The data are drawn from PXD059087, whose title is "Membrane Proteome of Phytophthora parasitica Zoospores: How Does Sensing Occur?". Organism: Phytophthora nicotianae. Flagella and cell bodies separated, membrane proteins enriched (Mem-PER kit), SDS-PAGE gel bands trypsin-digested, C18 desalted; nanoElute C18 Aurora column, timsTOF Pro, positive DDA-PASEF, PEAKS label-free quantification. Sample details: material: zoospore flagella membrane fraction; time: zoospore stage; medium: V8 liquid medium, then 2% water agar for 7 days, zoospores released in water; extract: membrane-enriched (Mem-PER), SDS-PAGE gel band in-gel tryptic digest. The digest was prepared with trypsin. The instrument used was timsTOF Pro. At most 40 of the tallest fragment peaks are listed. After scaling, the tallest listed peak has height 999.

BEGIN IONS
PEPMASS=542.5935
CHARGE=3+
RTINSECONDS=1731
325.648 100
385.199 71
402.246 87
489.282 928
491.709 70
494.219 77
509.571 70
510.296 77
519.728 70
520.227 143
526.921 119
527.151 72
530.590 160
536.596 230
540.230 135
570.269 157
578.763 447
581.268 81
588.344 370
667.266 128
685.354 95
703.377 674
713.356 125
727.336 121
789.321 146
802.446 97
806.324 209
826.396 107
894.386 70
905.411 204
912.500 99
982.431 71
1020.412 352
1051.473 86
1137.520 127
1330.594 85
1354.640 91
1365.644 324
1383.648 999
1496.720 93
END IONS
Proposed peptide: EIDISNQVDVSNLR plus an aluminium ion in place of three protons (+23.958 Da), site not determined, probability 90%
Source protein: Cytochrome b-c1 complex subunit Rieske, mitochondrial (AM587_10011233, W2M1B7) | Organism: Phytophthora nicotianae
Fragment ions:
y12: 1383.648
y4: 489.282
y5: 588.344
b9-H2O: 1020.412
y12-H2O: 1365.644
p-H2O³⁺: 536.596
b10: 1137.520
y6: 727.336
y7: 826.396
y13: 1496.720
y3: 402.246
y9-NH3: 1051.473